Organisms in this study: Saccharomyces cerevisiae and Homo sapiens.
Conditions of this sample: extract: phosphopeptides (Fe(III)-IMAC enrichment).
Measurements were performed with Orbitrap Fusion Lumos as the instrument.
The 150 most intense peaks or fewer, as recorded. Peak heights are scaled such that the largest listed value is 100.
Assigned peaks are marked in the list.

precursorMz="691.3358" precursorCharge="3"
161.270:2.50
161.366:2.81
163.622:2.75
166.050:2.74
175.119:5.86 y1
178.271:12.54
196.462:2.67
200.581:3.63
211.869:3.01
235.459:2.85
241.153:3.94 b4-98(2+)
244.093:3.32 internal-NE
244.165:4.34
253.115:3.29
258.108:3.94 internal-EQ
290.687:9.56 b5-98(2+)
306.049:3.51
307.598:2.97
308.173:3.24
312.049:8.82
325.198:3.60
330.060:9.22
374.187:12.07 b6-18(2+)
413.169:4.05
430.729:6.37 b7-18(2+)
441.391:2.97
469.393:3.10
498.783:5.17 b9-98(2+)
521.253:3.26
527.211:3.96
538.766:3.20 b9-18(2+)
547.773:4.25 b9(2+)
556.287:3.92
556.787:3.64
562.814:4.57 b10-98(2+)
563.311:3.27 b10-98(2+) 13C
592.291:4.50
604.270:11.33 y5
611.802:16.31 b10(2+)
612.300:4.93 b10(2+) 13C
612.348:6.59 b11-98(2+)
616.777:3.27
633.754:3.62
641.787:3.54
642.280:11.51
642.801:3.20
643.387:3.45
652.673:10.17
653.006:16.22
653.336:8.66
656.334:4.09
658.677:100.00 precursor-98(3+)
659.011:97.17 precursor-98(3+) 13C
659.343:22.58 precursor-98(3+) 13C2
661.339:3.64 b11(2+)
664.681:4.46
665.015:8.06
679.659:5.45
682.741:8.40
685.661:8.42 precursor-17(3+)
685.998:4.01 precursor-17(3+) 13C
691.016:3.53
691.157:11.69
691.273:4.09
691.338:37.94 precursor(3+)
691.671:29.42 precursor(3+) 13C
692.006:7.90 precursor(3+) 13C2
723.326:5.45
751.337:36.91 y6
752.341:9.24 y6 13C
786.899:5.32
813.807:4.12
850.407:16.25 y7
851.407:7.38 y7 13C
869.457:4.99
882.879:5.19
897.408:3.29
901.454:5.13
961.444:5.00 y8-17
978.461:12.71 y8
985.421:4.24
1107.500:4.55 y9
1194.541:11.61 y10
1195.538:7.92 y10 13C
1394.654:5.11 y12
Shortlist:
- RRVS(ph)VSLSEQVFNEGER [confident, 98%]
Monoisotopic mass: 2070.9848 Da
Precursor mass error: +0.4 ppm
Share of listed intensity explained: 68%
Bonds covered: 8 of 16
Observed mass: 2070.986 Da